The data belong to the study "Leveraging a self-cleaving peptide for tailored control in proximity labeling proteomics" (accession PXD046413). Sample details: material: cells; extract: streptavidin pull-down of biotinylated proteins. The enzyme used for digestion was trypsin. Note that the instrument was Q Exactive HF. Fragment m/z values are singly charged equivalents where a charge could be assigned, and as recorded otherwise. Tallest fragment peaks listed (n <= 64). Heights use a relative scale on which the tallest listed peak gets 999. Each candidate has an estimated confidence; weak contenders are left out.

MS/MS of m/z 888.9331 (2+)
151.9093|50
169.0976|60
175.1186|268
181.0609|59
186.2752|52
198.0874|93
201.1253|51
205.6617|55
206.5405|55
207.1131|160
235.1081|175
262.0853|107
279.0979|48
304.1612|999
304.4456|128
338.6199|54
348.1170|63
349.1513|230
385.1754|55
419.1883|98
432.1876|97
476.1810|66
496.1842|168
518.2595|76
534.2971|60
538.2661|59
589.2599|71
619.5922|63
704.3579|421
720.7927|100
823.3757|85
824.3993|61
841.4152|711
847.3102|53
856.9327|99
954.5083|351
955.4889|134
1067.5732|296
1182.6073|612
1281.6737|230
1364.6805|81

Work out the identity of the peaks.
175.1186 y1 | 304.1612 y2 | 419.1883 y3 | 518.2595 y4 | 704.3579 y6 | 841.4152 y7 | 954.5083 y8 | 1067.5732 y9 | 534.2971 y9^2 | 1182.6073 y10 | 1281.6737 y11 | 235.1081 b2 | 349.1513 b3 | 496.1842 b4 | 823.3757 b7 | 824.3993 y7-NH3 | 432.1876 b4-CH4SO | 207.1131 a2 | 856.9327 precursor-CH4SO^2 | 262.0853 int(NM(ox)) | 476.1810 int(NM(ox)VD)

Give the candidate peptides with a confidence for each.
AYNM(ox)VDIIHSVVDER
Probability correct: 0.99

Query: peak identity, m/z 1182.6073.
Peak m/z 1182.6073 -> y10: the last 10 residues (DIIHSVVDER), charge 1+.

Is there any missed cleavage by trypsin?
Zero missed sites.